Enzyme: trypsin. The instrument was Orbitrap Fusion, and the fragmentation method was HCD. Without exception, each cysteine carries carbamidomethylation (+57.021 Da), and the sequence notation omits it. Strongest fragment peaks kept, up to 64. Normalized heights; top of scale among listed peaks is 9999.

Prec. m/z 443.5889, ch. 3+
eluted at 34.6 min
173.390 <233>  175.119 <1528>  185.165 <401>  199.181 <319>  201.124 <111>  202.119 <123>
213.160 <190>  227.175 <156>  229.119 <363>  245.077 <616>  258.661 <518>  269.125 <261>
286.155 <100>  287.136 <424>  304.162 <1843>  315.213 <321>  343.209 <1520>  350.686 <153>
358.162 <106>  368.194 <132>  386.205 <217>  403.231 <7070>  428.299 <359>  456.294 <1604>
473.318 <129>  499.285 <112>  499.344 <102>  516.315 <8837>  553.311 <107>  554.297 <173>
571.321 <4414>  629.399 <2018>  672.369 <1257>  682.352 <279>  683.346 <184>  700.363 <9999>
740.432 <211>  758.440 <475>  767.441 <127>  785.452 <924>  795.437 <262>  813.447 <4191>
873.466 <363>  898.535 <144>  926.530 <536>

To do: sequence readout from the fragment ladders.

Precursor at m/z 443.5889 and 3+, hence neutral mass 1327.745 Da.

The y ions, taken from the C-terminus, build up from water plus a proton (19.018):
y1 175.119: +156.101 = R
y2 304.162: +129.043 = E
y3 403.231: +99.069 = V
y4 516.315: +113.084 = L/I
y5 629.399: +113.084 = L/I
y6 758.440: +129.041 = E
y7 873.466: +115.026 = D
Step from the last y ion to MH+: 455.29 = a gap, not read here

b series, read from the N-terminus, beginning at a proton (1.007):
b? 343.209: +342.202 = a gap, not read here
b? 456.294: +113.085 = L/I
b? 571.321: +115.027 = D
b? 700.363: +129.042 = E
b? 813.447: +113.084 = L/I
b? 926.530: +113.083 = L/I
Mass difference, last b ion to MH+ minus H2O: 384.21 = a gap, not read here

Reading, N- to C-terminus: [342.202]LDELLVER (unresolved stretches are given as masses). L = Leu or Ile.

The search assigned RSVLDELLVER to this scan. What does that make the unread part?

RSV weighs 342.202, for the gap of 342.202.
Total: 1327.746 Da calculated, 1327.745 Da from the precursor.

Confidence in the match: 0.99
Labelled peaks:
y1: 175.119
int(VL-CO): 185.165
int(LL-CO): 199.181
int(LD-CO): 201.124
y3(2+): 202.119
int(VL): 213.160
int(LL): 227.175
int(LD): 229.119
int(DE): 245.077
y4(2+): 258.661
y2-H2O: 286.155
y2-NH3: 287.136
y2: 304.162
a3: 315.213
b3: 343.209
b6(2+): 350.686
int(LDE): 358.162
y3-NH3: 386.205
y3: 403.231
a4: 428.299
b4: 456.294
y4-NH3: 499.285
y4: 516.315
b5-H2O: 553.311
b5-NH3: 554.297
b5: 571.321
y5: 629.399
a6: 672.369
b6-H2O: 682.352
b6: 700.363
y6-H2O: 740.432
y6: 758.440
a7: 785.452
b7-H2O: 795.437
b7: 813.447
y7: 873.466
a8: 898.535
b8: 926.530